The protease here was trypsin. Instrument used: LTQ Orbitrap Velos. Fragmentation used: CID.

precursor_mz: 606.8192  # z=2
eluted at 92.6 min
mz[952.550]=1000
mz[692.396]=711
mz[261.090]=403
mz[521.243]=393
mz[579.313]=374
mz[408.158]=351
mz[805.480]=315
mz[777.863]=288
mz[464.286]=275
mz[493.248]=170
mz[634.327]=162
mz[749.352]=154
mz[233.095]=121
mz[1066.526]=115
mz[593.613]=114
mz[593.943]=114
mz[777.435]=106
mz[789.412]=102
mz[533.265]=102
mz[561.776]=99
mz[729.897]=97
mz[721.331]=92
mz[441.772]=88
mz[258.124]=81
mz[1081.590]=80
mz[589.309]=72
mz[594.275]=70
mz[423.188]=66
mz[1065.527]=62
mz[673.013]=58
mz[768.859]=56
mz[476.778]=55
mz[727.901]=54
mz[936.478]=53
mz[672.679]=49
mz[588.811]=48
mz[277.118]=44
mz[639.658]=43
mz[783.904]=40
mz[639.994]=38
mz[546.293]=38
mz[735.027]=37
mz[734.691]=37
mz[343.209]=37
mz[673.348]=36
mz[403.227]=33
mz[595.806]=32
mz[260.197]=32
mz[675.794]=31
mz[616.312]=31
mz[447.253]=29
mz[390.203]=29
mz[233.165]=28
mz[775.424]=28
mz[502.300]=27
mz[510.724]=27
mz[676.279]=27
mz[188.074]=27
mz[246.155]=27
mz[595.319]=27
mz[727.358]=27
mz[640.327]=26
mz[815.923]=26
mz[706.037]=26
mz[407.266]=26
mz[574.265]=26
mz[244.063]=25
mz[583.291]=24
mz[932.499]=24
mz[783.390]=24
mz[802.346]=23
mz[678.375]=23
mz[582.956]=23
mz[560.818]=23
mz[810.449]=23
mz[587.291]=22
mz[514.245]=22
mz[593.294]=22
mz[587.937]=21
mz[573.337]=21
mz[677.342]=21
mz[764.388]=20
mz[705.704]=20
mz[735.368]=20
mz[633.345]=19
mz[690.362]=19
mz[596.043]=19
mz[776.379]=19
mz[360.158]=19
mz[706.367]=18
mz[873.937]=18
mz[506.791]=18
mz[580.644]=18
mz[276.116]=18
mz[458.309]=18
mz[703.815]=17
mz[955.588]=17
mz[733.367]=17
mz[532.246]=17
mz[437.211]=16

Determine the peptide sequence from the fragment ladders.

The precursor at m/z 606.8192 with charge 2+ has a neutral mass of 1211.624 Da.

y-ion ladder, read starting at the C-terminus, from H2O plus a proton (19.018):
y2 260.197: +241.179 = possibly K + L/I
y3 407.266: +147.069 = F
y4 464.286: +57.020 = G
y5 579.313: +115.027 = possibly D
y6 692.396: +113.083 = L/I
y7 805.480: +113.084 = L/I
y8 952.550: +147.070 = F
y9 1081.590: +129.040 = E
MH+ exceeds the last y ion by 131.04, corresponding to M

b ladder from the N-terminus, baseline proton = 1.007:
b2 261.090: +260.083 = possibly E + M
b3 408.158: +147.068 = F
b4 521.243: +113.085 = L/I
b5 634.327: +113.084 = L/I
b6 749.352: +115.025 = possibly D
b 1066.526: +317.174 = a gap of unknown composition
Whole peptide (MH+, less water) minus the last b ion: 128.09 = K

Across the two ladders, b 1066.526 to the complement of y 260.197: 113.08 = L/I

Reading, N- to C-terminus: MEFLL{115.025}GFLK (unresolved stretches are given as masses). Each L may be isoleucine.

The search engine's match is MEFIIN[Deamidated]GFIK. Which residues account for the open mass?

115.025 = N[Deamidated] (calculated 115.027)
Its calculated mass is 1211.626 Da, and the precursor gives 1211.624.

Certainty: near certain
Annotation: 952.55 = y8, 692.40 = y6, 261.09 = b2, 521.24 = b4, 579.31 = y5, 408.16 = b3, 805.48 = y7, 464.29 = y4, 493.25 = a4, 634.33 = b5, 749.35 = b6, 233.10 = a2, 1066.53 = b9, 1081.59 = y9, 476.78 = y8++, 277.12 = int EF, 260.20 = y2, 616.31 = b5-H2O, 390.20 = int EFI, 407.27 = y3